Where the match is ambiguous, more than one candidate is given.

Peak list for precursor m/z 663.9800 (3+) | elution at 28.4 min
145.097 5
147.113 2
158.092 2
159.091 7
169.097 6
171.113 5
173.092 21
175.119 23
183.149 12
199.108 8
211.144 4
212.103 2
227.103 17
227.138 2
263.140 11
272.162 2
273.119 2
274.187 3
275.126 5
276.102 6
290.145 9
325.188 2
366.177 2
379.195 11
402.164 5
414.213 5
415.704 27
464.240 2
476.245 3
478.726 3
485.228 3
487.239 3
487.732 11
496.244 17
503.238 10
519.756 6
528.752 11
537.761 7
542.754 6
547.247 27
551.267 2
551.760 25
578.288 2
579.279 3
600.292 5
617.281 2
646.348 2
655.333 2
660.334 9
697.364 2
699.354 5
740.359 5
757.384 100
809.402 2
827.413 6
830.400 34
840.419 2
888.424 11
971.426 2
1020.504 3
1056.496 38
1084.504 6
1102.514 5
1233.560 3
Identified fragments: 175.119 y1; 290.145 y2; 888.424 y7; 827.413 b8; 1102.514 b10; 158.092 y1-NH3; 273.119 y2-NH3; 809.402 b8-H2O; 1084.504 b10-H2O; 655.333 b12-H2O²⁺
Candidates, best first:
1) AIEDVLADM(+15.99)QKPEPM(+15.99)DR (fairly confident, 90%)
PTMs: oxidation on M9 and oxidation on M15; Mass error: -0.1 ppm; Protein match: Transcription-repair-coupling factor (mfd, O52236); Residues: 663-679; Organism: Myxococcus xanthus; Precursor neutral mass: 1988.918 Da; Stretches of unproven order: A1-D8, M9-Q10, K11-M15

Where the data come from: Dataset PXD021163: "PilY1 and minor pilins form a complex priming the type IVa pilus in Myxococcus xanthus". Species: Myxococcus xanthus DK 1622. Sample conditions: strain: DK1622 derivative. The digestion used trypsin. Spectra from Q Exactive.